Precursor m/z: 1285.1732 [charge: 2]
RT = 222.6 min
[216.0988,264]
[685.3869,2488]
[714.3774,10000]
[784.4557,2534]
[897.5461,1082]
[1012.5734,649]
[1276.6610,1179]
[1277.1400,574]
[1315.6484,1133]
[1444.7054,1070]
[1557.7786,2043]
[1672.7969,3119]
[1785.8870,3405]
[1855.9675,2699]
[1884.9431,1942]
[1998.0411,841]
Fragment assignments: y(6)+ (714.3774) | y(12)+ (1315.6484) | y(13)+ +E (1444.7054) | y(14)+ +L (1557.7786) | y(15)+ +D (1672.7969) | y(16)+ +I (1785.8870) | y(17)+ +V (1884.9431) | y(18)+ +L (1998.0411) | b(2)+ +TN (216.0988) | b(6)+ (685.3869) | b(7)+ +V (784.4557) | b(8)+ +I (897.5461) | b(9)+ +D (1012.5734) | b(17)+ (1855.9675) | parent-NH3++ (1276.6610)
Best hit: TNLDKLVIDLETNGTLDPEEAIR
Match probability: 0.90
Mass error: +1.4 ppm | Share of listed intensity explained: 98% | Cleavages seen: 9 of 22 | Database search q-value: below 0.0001 | From protein: DNA-directed RNA polymerase subunit alpha (rpoA, Q88QL1) | Protein positions: 195-217 | Species: Pseudomonas putida | Measured neutral mass: 2568.332 Da | Residues whose order the peaks leave open: T1-N2, L3-K5, T12-D17, P18-R23

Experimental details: Sample: Pseudomonas putida KT2440. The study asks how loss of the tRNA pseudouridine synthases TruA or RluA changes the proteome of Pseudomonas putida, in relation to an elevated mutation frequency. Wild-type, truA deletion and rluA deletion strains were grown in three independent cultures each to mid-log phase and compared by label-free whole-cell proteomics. Experimental condition: strain: PaW85 (KT2440 isogenic); material: whole cells; genotype: rluA deletion; medium: M9 glucose + casamino acids; time: mid-log phase. Digestion of the proteins employed trypsin. Instrument = LTQ Orbitrap XL.